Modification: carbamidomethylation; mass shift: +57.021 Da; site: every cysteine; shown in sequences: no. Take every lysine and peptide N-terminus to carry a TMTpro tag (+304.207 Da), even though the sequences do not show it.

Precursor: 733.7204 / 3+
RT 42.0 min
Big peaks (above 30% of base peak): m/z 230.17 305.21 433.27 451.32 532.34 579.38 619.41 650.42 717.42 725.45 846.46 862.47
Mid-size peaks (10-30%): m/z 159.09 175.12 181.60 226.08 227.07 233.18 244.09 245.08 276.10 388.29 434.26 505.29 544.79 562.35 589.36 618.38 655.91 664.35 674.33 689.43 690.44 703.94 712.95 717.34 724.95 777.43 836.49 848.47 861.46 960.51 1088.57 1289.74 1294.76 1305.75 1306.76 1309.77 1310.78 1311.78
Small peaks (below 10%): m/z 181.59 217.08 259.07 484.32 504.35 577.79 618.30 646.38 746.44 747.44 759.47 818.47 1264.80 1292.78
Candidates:
1. QVGQENQM[Oxidation]QWAQK, probability 0.99
Calculated monoisotopic mass: 2198.1399 Da
Precursor mass error: -0.3 ppm
Matched intensity: 42%
Backbone bonds with an ion: 11 of 12
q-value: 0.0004
Protein's organism: Mus musculus
Neutral mass: 2198.139 Da
Annotation: 159.09 (imm W); 305.21 (tag ion); 433.27 (b1); 451.32 (y1); 504.35 (a2); 532.34 (b2); 562.35 (y2-17); 579.38 (y2); 589.36 (b3); 650.42 (y3); 689.43 (a4); 717.42 (b4); 818.47 (a5); 836.49 (y4); 846.46 (b5); 960.51 (b6); 1088.57 (b7)
Further peaks fit a co-eluting peptide: ETELAPAK, charge 2, m/z 733.94; its peaks: 619.41 (y3); 664.35 (b3); 690.44 (y4); 777.43 (b4); 848.47 (b5)

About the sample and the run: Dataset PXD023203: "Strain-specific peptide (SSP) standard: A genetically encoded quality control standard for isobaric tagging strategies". Source species: Mus musculus. Sample details: material: liver; mixed channels: liver from 8 mouse strains (129S1/SvImJ, A/J, C57BL/6J, CAST/EiJ, NOD/ShiLtJ, NZO/HlLtJ, PWK/PhJ, WSB/EiJ). Protease: trypsin. How were the spectra acquired? On Orbitrap Eclipse, using HCD.